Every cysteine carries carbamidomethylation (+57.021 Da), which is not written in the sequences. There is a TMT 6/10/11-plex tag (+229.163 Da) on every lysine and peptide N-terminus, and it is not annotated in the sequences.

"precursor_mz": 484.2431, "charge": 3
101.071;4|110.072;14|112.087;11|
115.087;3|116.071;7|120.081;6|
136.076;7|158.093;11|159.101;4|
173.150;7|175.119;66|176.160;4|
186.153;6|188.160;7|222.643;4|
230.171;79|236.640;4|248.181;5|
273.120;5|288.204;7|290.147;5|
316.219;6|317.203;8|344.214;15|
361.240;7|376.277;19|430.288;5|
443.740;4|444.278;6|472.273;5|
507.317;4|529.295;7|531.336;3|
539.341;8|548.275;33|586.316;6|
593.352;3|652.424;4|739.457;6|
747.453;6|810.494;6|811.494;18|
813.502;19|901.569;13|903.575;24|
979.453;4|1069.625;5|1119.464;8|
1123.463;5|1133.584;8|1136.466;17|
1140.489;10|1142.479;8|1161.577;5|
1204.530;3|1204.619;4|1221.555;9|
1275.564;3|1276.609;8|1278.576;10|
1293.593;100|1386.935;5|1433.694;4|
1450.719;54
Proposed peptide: unidentified

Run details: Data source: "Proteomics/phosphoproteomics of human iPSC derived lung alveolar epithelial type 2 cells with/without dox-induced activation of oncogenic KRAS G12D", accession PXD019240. The biological material was derived from Homo sapiens. The proteins underwent trypsin digestion. The measurements were made on Q Exactive HF-X. Fragments with a clear isotope pattern were recalculated as singly charged ions.